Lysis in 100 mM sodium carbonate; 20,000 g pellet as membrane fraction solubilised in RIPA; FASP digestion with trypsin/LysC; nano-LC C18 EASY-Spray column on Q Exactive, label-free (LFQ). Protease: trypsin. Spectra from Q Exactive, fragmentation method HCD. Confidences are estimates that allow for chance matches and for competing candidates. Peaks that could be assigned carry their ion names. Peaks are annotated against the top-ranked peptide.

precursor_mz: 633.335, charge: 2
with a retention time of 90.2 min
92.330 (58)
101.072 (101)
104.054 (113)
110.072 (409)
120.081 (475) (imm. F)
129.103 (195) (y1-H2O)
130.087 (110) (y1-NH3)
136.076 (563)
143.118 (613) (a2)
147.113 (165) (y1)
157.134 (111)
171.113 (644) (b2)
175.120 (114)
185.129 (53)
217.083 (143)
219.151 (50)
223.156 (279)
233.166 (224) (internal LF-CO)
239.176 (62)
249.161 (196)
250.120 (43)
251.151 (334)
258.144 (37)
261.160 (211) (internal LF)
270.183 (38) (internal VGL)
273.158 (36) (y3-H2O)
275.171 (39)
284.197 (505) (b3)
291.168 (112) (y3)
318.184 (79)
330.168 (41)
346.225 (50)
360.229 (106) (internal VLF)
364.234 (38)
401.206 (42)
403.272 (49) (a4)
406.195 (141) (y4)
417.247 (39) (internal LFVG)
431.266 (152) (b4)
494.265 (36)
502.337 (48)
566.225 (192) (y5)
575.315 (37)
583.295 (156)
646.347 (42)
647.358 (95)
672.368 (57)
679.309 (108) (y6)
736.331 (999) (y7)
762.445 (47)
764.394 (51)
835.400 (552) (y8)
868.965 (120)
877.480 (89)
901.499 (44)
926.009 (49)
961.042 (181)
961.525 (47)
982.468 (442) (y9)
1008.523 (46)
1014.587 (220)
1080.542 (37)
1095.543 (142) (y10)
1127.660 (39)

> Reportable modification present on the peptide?
Yes, list carbamidomethylation on C8.

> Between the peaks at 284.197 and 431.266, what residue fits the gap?
The step is 147.069; phenylalanine (F) has residue mass 147.068 and matches it.

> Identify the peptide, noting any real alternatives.
AVLFVGLC(+57.02)DSGK
Estimated confidence: 0.99

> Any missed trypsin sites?
Count: 0.

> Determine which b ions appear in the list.
b2, b3 and b4.